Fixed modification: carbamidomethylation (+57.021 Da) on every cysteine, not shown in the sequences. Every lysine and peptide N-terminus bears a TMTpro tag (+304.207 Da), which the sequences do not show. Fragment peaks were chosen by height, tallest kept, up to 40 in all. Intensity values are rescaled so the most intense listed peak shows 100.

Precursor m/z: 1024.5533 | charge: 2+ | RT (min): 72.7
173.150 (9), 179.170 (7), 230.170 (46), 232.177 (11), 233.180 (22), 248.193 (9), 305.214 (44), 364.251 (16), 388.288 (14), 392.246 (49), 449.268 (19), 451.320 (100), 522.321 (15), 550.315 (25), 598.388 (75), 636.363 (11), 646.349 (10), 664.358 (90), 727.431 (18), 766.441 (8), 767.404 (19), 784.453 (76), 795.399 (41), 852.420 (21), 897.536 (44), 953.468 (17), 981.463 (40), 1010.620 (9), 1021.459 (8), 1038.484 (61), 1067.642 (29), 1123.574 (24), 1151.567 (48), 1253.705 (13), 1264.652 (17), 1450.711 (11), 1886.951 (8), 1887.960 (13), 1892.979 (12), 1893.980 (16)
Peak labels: y1 (451.320) | y2 (598.388) | y3 (727.431) | y4 (784.453) | y5 (897.536) | y6 (1010.620) | y7 (1067.642) | y9 (1253.705) | b1 (392.246) | b2 (449.268) | b3 (550.315) | b4 (664.358) | b5 (795.399) | b6 (852.420) | b7 (981.463) | b8 (1038.484) | b9 (1151.567) | b10 (1264.652) | b12 (1450.711) | y4-H2O (766.441) | b4-H2O (646.349) | b8-NH3 (1021.459) | a1 (364.251) | a3 (522.321) | a4 (636.363) | a5 (767.404) | a7 (953.468) | a9 (1123.574) | cleaved tag (305.214)
Peptide call: SGTNMGEGLLGEFK 99%
Modified residues: only the fixed ones | Formula: C77[13C]14H148N18[15N]4O28S | Precursor error: +0.7 ppm | Intensity explained: 85% | Observed mass: 2047.092 Da | Residues whose order the peaks leave open: none

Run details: This sample is of Rattus norvegicus origin. Sample conditions: material: whole brain. Proteins were cut into peptides with trypsin. Fragmentation by HCD; spectra measured on Orbitrap Fusion.